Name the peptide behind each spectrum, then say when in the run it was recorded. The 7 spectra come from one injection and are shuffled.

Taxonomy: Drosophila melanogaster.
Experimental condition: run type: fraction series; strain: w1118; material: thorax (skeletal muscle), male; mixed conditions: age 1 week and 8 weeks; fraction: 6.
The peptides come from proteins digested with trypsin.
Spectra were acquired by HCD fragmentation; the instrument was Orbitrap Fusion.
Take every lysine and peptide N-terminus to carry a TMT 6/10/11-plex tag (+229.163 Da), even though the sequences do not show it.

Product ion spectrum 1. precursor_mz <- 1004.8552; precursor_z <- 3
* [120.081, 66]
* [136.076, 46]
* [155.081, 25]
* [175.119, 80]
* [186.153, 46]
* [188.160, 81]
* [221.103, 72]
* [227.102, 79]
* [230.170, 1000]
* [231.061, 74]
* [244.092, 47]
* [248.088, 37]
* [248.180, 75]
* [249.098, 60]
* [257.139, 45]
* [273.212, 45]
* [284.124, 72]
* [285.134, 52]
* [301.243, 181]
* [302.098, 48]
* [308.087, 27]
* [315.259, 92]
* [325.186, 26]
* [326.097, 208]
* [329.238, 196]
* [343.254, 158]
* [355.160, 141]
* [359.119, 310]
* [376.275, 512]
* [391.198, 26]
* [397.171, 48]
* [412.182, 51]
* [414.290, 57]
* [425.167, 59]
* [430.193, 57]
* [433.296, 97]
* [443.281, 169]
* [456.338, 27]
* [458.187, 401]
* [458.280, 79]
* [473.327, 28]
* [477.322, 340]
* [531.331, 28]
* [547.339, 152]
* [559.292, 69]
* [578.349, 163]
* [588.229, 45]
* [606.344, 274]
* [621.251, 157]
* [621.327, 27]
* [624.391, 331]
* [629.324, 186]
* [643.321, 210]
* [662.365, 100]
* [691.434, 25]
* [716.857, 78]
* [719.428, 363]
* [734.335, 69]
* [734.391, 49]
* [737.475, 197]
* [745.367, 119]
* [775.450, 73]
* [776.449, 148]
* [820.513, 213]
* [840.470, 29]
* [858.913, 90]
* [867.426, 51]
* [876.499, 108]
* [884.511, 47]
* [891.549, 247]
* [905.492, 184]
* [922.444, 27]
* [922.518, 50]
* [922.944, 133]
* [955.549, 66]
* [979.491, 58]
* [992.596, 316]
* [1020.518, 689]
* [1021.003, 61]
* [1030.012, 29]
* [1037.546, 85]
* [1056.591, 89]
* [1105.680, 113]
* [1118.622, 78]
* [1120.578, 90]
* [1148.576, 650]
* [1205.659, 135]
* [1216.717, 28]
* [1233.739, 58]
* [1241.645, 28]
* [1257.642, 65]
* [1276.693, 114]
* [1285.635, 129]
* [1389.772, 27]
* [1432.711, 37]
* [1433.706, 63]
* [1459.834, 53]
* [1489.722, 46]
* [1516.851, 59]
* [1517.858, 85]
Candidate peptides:
1. VNYLGEDQHFGPEQLTAM(ox)LFTK, 99%
Explained peaks: 230.170 (tag ion) | 1020.518 (b7) | 1148.576 (b8) | 376.275 (y1) | 719.428 (b4) | 477.322 (y2) | 624.391 (y3) | 992.596 (y7-CH4SO) | 606.344 (b3) | 891.549 (y6-CH4SO) | 820.513 (y5-CH4SO) | 643.321 (b9++) | 737.475 (y4) | 329.238 (b1) | 905.492 (b6) | 301.243 (a1) | 443.281 (b2) | 578.349 (a3) | 776.449 (b5) | 355.160 (internal PEQ) | 1285.635 (b9) | 745.367 (b11++) | 1105.680 (y8-CH4SO) | 1120.578 (a8) | 1056.591 (y7) | 1517.858 (y12-CH4SO isotope) | 227.102 (internal PE) | 716.857 (b10++) | 284.124 (internal GPE) | 120.081 (immonium F) | 955.549 (y6) | 1257.642 (a9) | 1433.706 (b10 isotope) | 1021.003 (b16-NH3++) | 1516.851 (y12-CH4SO) | 1233.739 (y9-CH4SO) | 1459.834 (y11-CH4SO) | 285.134 (internal HF) | 412.182 (internal GPEQ) | 302.098 (internal GED) | 244.092 (internal DQ) | 884.511 (y5) | 136.076 (immonium Y) | 1489.722 (b11) | 257.139 (internal HF-CO) | 1432.711 (b10) | 922.444 (b14++) | 391.198 (internal NYL) | 691.434 (a4) | 155.081 (internal GP)
Eluted at 118.9 min

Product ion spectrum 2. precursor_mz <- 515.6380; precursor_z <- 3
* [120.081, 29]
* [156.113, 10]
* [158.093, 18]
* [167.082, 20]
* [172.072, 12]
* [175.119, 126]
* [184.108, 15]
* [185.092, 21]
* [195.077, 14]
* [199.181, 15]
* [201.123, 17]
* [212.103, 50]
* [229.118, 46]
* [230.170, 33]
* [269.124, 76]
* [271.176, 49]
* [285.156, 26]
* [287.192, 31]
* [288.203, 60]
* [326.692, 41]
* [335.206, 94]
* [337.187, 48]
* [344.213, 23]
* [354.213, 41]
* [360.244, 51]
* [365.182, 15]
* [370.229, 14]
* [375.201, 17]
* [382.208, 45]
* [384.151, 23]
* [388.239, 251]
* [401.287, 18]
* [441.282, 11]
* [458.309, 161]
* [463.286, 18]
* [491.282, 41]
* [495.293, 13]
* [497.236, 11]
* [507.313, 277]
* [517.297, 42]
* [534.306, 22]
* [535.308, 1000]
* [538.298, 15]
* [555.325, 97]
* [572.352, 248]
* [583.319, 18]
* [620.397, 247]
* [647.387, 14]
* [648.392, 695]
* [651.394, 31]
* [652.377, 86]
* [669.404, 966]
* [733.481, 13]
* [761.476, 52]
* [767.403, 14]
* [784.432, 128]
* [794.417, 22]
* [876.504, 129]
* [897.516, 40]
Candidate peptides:
1. GTFIIDPNGILR, 99%
Explained peaks: 535.308 (b3) | 669.404 (y6) | 648.392 (b4) | 507.313 (a3) | 388.239 (b2) | 572.352 (y5) | 620.397 (a4) | 458.309 (y4) | 876.504 (b6) | 784.432 (y7) | 175.119 (y1) | 555.325 (y5-NH3) | 335.206 (y6++) | 652.377 (y6-NH3) | 269.124 (internal PNG) | 288.203 (y2) | 761.476 (b5) | 360.244 (a2) | 212.103 (internal PN) | 271.176 (y2-NH3) | 229.118 (internal ID) | 382.208 (internal PNGI) | 517.297 (b3-H2O) | 326.692 (y6-NH3++) | 897.516 (y8) | 230.170 (tag ion) | 287.192 (b1) | 120.081 (immonium F) | 285.156 (internal NGI) | 384.151 (internal DPNG) | 401.287 (y3) | 158.093 (y1-NH3) | 201.123 (internal ID-CO) | 184.108 (internal PN-CO) | 370.229 (b2-H2O) | 767.403 (y7-NH3) | 495.293 (internal PNGIL) | 733.481 (a5) | 172.072 (internal NG) | 441.282 (y4-NH3)
Eluted at 105.9 min

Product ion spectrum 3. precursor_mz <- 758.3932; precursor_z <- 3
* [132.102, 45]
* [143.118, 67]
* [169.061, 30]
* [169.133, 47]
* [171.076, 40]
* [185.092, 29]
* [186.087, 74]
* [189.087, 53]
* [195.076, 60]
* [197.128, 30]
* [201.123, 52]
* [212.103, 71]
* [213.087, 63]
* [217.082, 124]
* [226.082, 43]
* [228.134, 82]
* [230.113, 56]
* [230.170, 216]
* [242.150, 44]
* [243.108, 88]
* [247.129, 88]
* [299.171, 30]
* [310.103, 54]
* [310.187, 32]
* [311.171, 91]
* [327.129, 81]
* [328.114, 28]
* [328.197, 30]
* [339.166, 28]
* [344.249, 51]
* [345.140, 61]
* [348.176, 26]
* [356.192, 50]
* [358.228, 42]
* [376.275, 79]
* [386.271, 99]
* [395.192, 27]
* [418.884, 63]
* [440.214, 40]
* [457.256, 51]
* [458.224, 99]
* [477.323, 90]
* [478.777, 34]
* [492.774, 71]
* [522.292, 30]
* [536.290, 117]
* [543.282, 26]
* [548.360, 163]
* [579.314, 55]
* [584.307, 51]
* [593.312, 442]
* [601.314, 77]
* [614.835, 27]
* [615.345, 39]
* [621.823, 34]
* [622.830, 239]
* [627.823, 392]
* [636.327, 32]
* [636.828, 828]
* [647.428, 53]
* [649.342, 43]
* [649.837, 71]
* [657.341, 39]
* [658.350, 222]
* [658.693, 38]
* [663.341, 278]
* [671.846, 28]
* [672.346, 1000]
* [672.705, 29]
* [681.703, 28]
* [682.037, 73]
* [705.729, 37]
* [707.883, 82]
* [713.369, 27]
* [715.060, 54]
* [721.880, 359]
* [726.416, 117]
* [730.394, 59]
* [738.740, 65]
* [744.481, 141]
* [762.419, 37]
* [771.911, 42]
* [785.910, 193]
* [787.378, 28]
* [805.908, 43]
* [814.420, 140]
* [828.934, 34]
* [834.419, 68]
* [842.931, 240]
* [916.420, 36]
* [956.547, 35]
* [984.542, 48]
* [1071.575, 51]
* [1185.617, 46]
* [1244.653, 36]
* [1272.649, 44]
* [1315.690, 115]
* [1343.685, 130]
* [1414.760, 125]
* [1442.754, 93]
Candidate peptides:
1. RPQQSSASNSAVQGGIQTDI, 99%
Explained peaks: 672.346 (b11++) | 636.828 (b10++) | 593.312 (b9++) | 627.823 (b10-H2O++) | 721.880 (b12++) | 663.341 (b11-H2O++) | 842.931 (b15++) | 230.170 (tag ion) | 785.910 (b13++) | 814.420 (b14++) | 1343.685 (b11) | 1414.760 (a12) | 217.082 (internal TD) | 536.290 (b8++) | 1315.690 (a11) | 458.224 (y4-H2O) | 386.271 (b1) | 1442.754 (b12) | 247.129 (y2) | 243.108 (internal QGG) | 228.134 (internal VQ) | 327.129 (internal QTD-H2O) | 186.087 (internal QG) | 492.774 (b7++) | 212.103 (internal QT-H2O) | 834.419 (b15-NH3++) | 345.140 (internal QTD) | 230.113 (internal QT) | 189.087 (internal TD-CO) | 584.307 (b9-H2O++) | 457.256 (b6++) | 1071.575 (b8) | 356.192 (internal AVQG) | 984.542 (b7) | 1185.617 (b9) | 132.102 (y1) | 1272.649 (b10) | 242.150 (internal IQ) | 805.908 (b14-NH3++) | 1244.653 (a10) | 956.547 (a7) | 299.171 (internal AVQ) | 713.369 (b12-NH3++) | 348.176 (y3)
Eluted at 40.4 min

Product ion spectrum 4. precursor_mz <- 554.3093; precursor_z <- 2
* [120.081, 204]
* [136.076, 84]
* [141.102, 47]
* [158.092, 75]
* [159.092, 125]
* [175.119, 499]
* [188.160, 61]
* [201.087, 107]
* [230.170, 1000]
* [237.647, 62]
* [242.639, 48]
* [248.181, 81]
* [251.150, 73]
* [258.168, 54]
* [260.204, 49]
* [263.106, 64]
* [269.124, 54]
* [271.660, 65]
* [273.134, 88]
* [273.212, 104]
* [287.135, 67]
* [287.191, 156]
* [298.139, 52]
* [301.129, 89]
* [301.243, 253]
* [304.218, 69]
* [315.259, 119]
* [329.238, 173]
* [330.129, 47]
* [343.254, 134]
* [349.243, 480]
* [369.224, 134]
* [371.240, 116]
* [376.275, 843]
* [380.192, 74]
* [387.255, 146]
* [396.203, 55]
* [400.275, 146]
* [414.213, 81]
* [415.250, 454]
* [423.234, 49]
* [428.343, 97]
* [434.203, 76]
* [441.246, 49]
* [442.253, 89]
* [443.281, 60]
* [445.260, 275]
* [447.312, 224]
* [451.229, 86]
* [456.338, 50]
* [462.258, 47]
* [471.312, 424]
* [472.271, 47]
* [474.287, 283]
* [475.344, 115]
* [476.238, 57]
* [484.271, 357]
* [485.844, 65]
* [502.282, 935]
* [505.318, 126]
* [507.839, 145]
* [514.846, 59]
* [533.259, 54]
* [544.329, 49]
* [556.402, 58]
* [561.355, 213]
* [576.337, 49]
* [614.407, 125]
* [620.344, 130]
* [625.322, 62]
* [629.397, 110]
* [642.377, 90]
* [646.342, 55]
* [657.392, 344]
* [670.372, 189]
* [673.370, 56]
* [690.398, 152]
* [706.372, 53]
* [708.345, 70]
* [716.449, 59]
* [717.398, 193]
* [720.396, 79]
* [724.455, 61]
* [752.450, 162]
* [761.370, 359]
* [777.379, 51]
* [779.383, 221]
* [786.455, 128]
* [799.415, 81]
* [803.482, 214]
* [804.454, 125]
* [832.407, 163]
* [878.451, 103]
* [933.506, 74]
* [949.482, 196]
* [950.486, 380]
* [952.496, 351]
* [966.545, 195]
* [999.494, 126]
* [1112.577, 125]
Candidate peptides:
1. VAAWFER, 99%
Explained peaks: 230.170 (tag ion) | 175.119 (y1) | 471.312 (b3) | 761.370 (y6-H2O) | 657.392 (b4) | 301.243 (a1) | 779.383 (y6) | 120.081 (immonium F) | 329.238 (b1) | 400.275 (b2) | 786.455 (b5-H2O) | 159.092 (immonium W) | 804.454 (b5) | 629.397 (a4) | 451.229 (y3) | 434.203 (y3-NH3) | 158.092 (y1-NH3) | 933.506 (b6) | 708.345 (y5) | 287.135 (y2-NH3)
Eluted at 70.4 min

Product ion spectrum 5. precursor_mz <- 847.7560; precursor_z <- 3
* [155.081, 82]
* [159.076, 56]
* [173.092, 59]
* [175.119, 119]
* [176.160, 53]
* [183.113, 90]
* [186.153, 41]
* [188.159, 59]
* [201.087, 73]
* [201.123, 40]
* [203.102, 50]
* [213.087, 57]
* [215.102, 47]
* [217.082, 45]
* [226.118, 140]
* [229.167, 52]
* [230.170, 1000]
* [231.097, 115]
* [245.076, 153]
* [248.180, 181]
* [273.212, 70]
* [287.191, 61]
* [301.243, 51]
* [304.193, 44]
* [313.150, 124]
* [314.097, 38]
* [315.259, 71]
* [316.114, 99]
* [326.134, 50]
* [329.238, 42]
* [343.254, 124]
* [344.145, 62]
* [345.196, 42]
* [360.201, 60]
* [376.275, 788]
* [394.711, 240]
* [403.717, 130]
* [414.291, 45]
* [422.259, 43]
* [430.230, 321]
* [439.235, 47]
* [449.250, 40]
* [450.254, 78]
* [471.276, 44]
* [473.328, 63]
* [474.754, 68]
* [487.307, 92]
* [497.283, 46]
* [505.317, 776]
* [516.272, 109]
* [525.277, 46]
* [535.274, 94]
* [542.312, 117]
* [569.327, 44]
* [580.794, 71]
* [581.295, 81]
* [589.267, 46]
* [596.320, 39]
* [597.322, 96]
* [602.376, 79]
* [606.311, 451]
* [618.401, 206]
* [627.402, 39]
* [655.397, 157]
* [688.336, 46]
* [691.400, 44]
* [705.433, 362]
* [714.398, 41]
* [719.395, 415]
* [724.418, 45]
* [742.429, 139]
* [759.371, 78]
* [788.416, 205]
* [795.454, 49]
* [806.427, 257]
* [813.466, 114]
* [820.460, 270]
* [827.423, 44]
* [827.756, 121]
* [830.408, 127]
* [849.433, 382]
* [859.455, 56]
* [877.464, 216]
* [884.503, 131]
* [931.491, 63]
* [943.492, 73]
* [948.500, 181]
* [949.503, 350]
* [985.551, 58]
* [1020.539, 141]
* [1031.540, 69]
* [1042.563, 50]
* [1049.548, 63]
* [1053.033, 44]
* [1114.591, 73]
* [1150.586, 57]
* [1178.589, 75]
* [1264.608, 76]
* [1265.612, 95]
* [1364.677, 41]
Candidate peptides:
1. M(ox)GTAISAATEVDEAEDSIEK, 99%
Explained peaks: 230.170 (tag ion) | 376.275 (y1) | 505.317 (y2) | 606.311 (b4) | 719.395 (b5) | 705.433 (y4) | 949.503 (y6) | 820.460 (y5) | 806.427 (b6) | 877.464 (b7) | 618.401 (y3) | 788.416 (b6-H2O) | 948.500 (b8) | 655.397 (b5-CH4SO) | 245.076 (internal DE) | 1020.539 (y7) | 742.429 (b6-CH4SO) | 884.503 (b8-CH4SO) | 542.312 (b4-CH4SO) | 231.097 (internal TE) | 813.466 (b7-CH4SO) | 316.114 (internal DEA) | 1265.612 (y9 isotope) | 535.274 (b3) | 487.307 (y2-H2O) | 183.113 (internal IS-H2O) | 155.081 (internal TA-H2O) | 1264.608 (y9) | 1178.589 (b10) | 201.087 (internal EA) | 1114.591 (b10-CH4SO) | 1031.540 (b9-H2O) | 1049.548 (b9) | 931.491 (y6-H2O) | 344.145 (internal EVD) | 173.092 (internal TA) | 985.551 (b9-CH4SO) | 213.087 (internal TE-H2O) | 159.076 (internal GT) | 859.455 (b7-H2O) | 203.102 (internal TE-CO) | 326.134 (internal EVD-H2O) | 215.102 (internal VD) | 217.082 (internal DE-CO) | 691.400 (a5) | 471.276 (b3-CH4SO) | 201.123 (internal IS)
Eluted at 74.2 min

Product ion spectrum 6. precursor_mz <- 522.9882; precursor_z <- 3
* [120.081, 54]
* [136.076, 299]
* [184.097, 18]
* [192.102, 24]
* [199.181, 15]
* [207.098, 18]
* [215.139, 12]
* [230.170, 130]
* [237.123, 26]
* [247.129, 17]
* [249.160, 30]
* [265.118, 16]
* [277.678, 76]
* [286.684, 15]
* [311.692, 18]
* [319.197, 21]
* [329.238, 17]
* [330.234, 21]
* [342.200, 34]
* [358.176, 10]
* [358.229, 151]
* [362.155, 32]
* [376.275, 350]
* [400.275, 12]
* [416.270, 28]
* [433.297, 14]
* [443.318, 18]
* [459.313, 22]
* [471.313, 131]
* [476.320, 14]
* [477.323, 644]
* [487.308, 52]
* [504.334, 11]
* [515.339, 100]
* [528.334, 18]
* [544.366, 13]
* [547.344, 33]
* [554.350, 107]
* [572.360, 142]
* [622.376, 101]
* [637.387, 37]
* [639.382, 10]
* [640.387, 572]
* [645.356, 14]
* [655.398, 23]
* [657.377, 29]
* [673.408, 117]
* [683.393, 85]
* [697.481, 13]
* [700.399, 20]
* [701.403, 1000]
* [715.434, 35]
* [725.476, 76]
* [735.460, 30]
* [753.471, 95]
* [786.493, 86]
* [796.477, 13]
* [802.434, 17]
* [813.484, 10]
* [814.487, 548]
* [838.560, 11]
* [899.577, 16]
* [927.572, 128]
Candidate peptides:
1. QLTELLYTK, 99%
Explained peaks: 701.403 (b4) | 477.323 (y2) | 640.387 (y3) | 814.487 (b5) | 376.275 (y1) | 136.076 (immonium Y) | 358.229 (b1) | 572.360 (b3) | 471.313 (b2) | 230.170 (tag ion) | 927.572 (b6) | 673.408 (a4) | 554.350 (b3-H2O) | 622.376 (y3-H2O) | 753.471 (y4) | 786.493 (a5) | 683.393 (b4-H2O) | 735.460 (y4-H2O) | 237.123 (internal YT-CO) | 459.313 (y2-H2O) | 330.234 (a1) | 443.318 (a2) | 311.692 (y3-H2O++) | 265.118 (internal YT) | 899.577 (a6) | 796.477 (b5-H2O) | 544.366 (a3) | 215.139 (internal LT)
Eluted at 94.0 min

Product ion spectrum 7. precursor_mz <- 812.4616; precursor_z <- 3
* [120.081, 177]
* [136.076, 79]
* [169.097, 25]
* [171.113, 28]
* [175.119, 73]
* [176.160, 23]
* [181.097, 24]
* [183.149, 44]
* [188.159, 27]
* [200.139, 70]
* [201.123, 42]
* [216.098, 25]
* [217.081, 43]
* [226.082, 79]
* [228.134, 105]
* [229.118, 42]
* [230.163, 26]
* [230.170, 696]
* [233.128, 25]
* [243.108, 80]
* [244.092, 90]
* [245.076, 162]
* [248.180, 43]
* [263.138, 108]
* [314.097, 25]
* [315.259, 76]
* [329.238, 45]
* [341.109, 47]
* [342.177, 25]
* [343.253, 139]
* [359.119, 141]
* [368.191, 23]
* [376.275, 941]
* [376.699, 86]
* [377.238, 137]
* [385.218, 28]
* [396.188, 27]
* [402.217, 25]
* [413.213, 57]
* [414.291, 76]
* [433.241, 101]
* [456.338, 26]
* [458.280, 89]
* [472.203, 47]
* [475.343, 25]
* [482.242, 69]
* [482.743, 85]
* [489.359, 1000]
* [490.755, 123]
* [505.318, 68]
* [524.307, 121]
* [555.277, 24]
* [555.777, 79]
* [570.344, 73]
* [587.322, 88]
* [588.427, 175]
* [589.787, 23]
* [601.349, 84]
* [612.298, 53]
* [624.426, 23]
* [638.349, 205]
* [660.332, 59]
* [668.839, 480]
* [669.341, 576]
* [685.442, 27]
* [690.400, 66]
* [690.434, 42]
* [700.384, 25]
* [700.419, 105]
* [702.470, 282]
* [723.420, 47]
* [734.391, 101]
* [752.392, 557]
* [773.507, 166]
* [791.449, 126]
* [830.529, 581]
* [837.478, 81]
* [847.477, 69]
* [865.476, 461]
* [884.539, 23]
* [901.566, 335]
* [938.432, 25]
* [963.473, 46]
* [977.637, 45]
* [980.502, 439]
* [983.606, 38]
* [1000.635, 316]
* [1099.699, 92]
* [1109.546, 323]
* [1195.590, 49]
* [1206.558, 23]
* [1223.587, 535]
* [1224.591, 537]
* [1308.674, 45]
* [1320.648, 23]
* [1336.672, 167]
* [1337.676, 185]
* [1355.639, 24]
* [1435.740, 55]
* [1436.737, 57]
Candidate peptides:
1. FFNNLDENLVVAGANVLK, 99%
Explained peaks: 489.359 (y2) | 376.275 (y1) | 230.170 (tag ion) | 830.529 (y6) | 752.392 (b4) | 1224.591 (b8 isotope) | 1223.587 (b8) | 865.476 (b5) | 980.502 (b6) | 901.566 (y7) | 1109.546 (b7) | 1000.635 (y8) | 702.470 (y4) | 638.349 (b3) | 1337.676 (b9 isotope) | 120.081 (immonium F) | 588.427 (y3) | 1336.672 (b9) | 773.507 (y5) | 245.076 (internal DE) | 359.119 (internal DEN) | 377.238 (b1) | 524.307 (b2) | 228.134 (internal NL) | 1099.699 (y9) | 244.092 (internal EN) | 837.478 (a5) | 243.108 (internal GAN) | 226.082 (internal EN-H2O) | 200.139 (internal NL-CO) | 1436.737 (b10 isotope) | 1435.740 (b10) | 1195.590 (a8) | 341.109 (internal DEN-H2O) | 472.203 (internal NLDE) | 963.473 (b6-NH3) | 1308.674 (a9) | 217.081 (internal DE-CO) | 201.123 (internal LD-CO) | 229.118 (internal LD) | 983.606 (y8-NH3) | 171.113 (internal VA) | 685.442 (y4-NH3) | 216.098 (internal EN-CO) | 342.177 (internal NNL) | 884.539 (y7-NH3) | 1206.558 (b8-NH3)
Eluted at 137.6 min